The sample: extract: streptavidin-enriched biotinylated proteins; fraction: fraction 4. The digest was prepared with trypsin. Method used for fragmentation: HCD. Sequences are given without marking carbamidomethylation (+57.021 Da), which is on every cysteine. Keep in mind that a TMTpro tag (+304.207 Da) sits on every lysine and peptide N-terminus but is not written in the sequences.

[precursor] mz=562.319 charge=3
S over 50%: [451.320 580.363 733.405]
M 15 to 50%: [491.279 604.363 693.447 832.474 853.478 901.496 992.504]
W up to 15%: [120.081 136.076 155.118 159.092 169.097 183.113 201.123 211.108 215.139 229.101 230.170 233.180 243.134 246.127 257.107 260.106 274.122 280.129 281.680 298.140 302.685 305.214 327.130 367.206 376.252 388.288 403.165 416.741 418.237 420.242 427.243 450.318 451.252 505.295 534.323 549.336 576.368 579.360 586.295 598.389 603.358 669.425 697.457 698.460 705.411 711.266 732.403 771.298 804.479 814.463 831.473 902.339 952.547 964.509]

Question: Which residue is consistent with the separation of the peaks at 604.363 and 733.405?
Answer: The step is 129.042; glutamate (E) has residue mass 129.043 and matches it.

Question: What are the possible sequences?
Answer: DAIEVCLEK (near certain)

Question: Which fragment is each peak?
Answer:
int. IE-CO	215.139
int. IE	243.134
int. CL-CO	246.127
int. VC	260.106
int. CL	274.122
y2-H2O++	281.680
tag ion	305.214
int. CLE	403.165
y4-H2O++	418.237
b1	420.242
y4++	427.243
y1	451.320
b2	491.279
a3	576.368
y2	580.363
b3	604.363
y3	693.447
a4	705.411
b4	733.405
a5	804.479
b5-H2O	814.463
b5	832.474
y4	853.478
y5	952.547
a6	964.509
b6	992.504

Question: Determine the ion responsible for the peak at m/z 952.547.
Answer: The signal at m/z 952.547 is annotated y5: the last 5 residues (VCLEK), charge 1+.

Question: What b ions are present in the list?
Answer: b1, b2, b3, b4, b5 and b6.

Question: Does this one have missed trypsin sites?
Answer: None present.

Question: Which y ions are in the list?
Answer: y1, y2, y3, y4 and y5.